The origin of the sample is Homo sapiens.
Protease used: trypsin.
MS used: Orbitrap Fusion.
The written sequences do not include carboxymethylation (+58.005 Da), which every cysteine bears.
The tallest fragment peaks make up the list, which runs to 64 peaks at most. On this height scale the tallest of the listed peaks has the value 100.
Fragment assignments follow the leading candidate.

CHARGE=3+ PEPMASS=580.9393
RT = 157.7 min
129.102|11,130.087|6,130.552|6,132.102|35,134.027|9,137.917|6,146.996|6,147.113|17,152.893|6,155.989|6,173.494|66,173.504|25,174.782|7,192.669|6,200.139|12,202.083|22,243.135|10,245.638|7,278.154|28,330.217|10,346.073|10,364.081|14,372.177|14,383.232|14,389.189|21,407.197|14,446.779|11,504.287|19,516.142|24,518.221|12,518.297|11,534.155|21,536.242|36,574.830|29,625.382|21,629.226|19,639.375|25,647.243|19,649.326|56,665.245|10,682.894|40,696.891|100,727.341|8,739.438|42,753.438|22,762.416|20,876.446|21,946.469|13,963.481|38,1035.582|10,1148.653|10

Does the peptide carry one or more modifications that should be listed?
Nope.

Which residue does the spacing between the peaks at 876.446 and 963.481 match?
Observed difference: 87.035. Matching residue: serine (S). Residue mass: 87.032.

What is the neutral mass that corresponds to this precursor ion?
1739.796 Da, calculated as (m/z − 1.00728) × 3.

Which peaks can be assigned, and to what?
129.102 (y(1)-H2O); 130.087 (y(1)-NH3); 134.027 (a(1)); 147.113 (y(1)); 278.154 (y(2)); 346.073 (b(3)-H2O); 364.081 (b(3)); 372.177 (internal LEE); 389.189 (y(3)-H2O); 407.197 (y(3)); 518.221 (y(4)-H2O); 534.155 (b(5)-H2O); 536.242 (y(4)); 647.243 (b(6)-H2O); 649.326 (y(5)); 665.245 (b(6)); 762.416 (y(6)); 876.446 (y(7)); 946.469 (y(8)-NH3); 963.481 (y(8))

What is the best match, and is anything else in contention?
* CSDSTLLSNLLEEMK	confident, 99%

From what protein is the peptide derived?
AP-3 complex subunit delta-1 (AP3D1, O14617), residues 1133 to 1147.